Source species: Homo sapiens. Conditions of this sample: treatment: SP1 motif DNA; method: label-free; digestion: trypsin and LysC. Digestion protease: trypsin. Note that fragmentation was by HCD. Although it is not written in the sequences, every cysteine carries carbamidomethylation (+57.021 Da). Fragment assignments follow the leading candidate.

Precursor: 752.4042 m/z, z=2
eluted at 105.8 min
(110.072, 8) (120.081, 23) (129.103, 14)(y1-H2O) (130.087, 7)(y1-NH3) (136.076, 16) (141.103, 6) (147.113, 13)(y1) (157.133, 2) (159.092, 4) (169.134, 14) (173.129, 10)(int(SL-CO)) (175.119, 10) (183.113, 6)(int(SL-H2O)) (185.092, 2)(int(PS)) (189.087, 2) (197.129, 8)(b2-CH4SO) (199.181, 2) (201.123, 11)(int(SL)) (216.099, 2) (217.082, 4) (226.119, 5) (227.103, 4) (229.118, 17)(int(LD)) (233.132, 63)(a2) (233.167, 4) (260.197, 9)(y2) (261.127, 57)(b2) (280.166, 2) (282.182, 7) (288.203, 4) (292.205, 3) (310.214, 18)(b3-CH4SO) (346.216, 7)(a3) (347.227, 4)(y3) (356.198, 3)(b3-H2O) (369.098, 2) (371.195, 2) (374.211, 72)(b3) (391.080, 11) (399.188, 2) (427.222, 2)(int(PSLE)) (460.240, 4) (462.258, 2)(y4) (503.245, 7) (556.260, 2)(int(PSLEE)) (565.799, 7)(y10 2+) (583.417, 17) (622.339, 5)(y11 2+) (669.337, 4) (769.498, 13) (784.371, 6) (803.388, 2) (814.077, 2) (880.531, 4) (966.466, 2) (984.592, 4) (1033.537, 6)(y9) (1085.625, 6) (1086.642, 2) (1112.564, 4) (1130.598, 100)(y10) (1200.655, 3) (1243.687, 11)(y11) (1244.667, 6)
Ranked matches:
1. M[+15.9949]IIPSLEELDSLK | 0.99
Molecular formula: C66H114N14O23S | Calculated mass: 1502.7902 Da | Explained intensity: 67% | From protein: Nucleolar and spindle-associated protein 1 (NUSAP1, Q9BXS6) | Taxon: Homo sapiens | Measured neutral mass: 1502.794 Da